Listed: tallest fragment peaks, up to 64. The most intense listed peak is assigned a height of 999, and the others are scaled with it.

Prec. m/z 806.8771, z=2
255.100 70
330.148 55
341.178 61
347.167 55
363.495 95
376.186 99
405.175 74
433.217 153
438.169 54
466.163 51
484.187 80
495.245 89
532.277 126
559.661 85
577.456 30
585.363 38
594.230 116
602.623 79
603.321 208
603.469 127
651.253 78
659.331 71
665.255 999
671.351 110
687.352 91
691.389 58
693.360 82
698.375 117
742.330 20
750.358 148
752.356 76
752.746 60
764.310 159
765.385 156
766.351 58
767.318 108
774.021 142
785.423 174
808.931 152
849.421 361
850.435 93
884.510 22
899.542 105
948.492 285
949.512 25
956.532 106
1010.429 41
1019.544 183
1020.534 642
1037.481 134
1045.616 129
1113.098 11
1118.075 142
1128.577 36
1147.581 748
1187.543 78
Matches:
1. [Acetyl]-M[Oxidation]EFQAVVM[Oxidation]AVGGGSR (0.99)
Modified residues: acetylation on the N-terminus, oxidation on M1 and oxidation on M8
Elemental formula: C67H109N19O23S2
Monoisotopic mass: 1611.7385 Da
Mass error: +0.7 ppm
Cleavages seen: 8 of 14
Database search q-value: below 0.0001
Organism: Homo sapiens
Neutral mass: 1611.740 Da
Stretches of unproven order: M1-F3, G11-R15
Peak labels:
m/z 433.22: y5
m/z 532.28: y6
m/z 603.32: y7
m/z 750.36: y8
m/z 849.42: y9
m/z 948.49: y10
m/z 1019.54: y11
m/z 1147.58: y12
m/z 466.16: b3
m/z 594.23: b4
m/z 665.26: b5
m/z 1010.43: b8
m/z 785.42: y9-CH4SO
m/z 438.17: a3
m/z 405.18: int(EFQ)

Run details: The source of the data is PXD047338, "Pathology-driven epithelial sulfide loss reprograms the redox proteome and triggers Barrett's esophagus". Sample origin: Homo sapiens. The study examines protein persulfidation and total proteome changes in esophageal epithelium across healthy squamous, reflux-exposed (GERD) and metaplastic (Barrett's esophagus) tissue from patients. Experimental models altering hydrogen sulfide levels are also used. Recorded for this sample: material: esophageal biopsy. Protein cleavage by trypsin. Note that the instrument was timsTOF Pro 2.